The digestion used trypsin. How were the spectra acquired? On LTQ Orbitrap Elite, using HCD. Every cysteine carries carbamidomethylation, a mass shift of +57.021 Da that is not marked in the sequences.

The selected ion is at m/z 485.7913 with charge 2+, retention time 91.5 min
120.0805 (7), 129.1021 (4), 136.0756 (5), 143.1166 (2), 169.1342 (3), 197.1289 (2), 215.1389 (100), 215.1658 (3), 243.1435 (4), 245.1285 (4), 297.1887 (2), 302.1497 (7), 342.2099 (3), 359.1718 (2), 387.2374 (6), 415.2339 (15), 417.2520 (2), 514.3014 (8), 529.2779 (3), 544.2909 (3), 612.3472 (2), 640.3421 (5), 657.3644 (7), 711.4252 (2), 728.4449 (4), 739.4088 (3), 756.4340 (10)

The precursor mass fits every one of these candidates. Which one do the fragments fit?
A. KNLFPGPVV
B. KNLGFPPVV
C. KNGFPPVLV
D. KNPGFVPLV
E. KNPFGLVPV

KNPFGLVPV (E).

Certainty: 98%
Assigned peaks: 215.1389 [y2], 728.4449 [y7], 243.1435 [b2], 544.2909 [b5], 657.3644 [b6], 756.4340 [b7], 197.1289 [y2-H2O], 640.3421 [b6-NH3], 739.4088 [b7-NH3], 245.1285 [internal-PF], 302.1497 [internal-PFG], 359.1718 [internal-NPF], 415.2339 [internal-PFGL], 514.3014 [internal-PFGLV], 120.0805 [imm F]